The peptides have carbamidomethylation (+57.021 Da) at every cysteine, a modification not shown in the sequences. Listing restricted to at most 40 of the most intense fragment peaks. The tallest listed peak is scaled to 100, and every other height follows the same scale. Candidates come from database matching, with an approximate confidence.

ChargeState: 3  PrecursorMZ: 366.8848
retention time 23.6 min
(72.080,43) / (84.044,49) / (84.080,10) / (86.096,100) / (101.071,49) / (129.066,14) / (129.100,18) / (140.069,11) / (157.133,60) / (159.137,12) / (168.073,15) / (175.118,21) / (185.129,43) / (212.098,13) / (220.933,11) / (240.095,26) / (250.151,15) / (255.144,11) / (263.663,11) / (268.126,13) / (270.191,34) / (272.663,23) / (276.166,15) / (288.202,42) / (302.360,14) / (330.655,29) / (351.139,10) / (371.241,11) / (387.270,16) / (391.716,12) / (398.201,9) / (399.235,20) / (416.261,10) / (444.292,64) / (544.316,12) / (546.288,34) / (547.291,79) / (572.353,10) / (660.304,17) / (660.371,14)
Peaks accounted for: y1 = 175.118; y2 = 288.202; y3 = 387.270; y4 = 444.292; y5 = 572.353; b2 = 270.191; b3 = 399.235; b4-18^2 = 255.144; a3 = 371.241; Imm-V = 72.080; Imm-E-18 = 84.044; Imm-L/I = 86.096; Imm-Q = 101.071
Peptide: RLEQQGVLR
Confidence: high, 99%
Mods: none
Theoretical neutral mass: 1097.6305 Da
Intensity explained: 46%
Cleavages seen: 7 of 8
Order not shown by the fragments: R1-L2

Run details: The origin of the sample is Haloferax mediterranei ATCC 33500. Sample details: strain: R-4 (ATCC 33500); material: membrane fraction (detergent micelles); genotype: wild type; treatment: anaerobic with 50 mM nitrate (denitrifying); time: 6 days anaerobic incubation; medium: 20% salt water with 0.5% yeast extract; extract: Triton X-100 solubilised membrane proteins; method: reversed-phase peptide LC, positive ESI QTOF, Auto MS/MS. Peptides were generated by digestion with trypsin. These are CID spectra.